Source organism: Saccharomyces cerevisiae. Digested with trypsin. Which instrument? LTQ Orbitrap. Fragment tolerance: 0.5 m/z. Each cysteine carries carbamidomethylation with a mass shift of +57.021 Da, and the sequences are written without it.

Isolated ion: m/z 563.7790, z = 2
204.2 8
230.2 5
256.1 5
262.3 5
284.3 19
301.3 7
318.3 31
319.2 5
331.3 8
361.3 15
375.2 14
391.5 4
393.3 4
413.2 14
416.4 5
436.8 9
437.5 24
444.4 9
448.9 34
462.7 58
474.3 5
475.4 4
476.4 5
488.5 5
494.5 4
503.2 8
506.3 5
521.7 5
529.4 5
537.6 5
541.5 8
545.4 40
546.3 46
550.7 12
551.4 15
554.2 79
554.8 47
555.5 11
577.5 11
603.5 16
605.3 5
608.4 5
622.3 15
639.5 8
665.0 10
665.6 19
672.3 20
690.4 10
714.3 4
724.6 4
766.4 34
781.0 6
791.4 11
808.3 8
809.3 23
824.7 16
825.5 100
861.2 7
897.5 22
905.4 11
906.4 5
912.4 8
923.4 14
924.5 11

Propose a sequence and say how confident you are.
DSVCDILNGK[+6.0201], probability 99%

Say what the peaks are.
437.5 y4, 550.7 y5, 665.6 y6, 825.5 y7, 577.5 b5, 690.4 b6, 284.3 b3-H2O, 444.4 b4-H2O, 672.3 b6-H2O, 554.8 prec-H2O 2+

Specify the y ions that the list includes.
y4, y5, y6 and y7.

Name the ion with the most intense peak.
The identity of the m/z 825.5 peak is y7: the last 7 residues (CDILNGK), charge 1+.